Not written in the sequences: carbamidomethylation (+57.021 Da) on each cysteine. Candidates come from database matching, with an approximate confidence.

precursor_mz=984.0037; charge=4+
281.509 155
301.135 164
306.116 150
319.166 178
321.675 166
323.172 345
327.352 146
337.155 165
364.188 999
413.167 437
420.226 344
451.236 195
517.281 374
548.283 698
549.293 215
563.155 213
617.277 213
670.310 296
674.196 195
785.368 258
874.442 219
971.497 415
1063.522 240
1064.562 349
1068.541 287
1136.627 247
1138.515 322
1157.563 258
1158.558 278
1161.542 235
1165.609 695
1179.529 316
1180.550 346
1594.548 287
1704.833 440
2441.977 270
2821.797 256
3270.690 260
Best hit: GNYNRAPQQQPPPQQPPPPQPPPQQPPPPPSYSPAR [60%]
Measured neutral mass: 3931.986 Da
Fragment ions: 1165.609 [y11], 1704.833 [b15], 971.497 [y9], 1068.541 [y10], 1158.558 [b10 iso1], 1157.563 [b10], 874.442 [y8]

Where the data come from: The sample material stems from Mus musculus. Recorded for this sample: strain: C57BL/6; material: testis extract; genotype: Mael knockout; time: 3 months of age; treatment: anti-ORF1p immunoprecipitation; rnase treatment: none. The proteins were cleaved with trypsin. MS instrument: Q Exactive | fragmentation: HCD.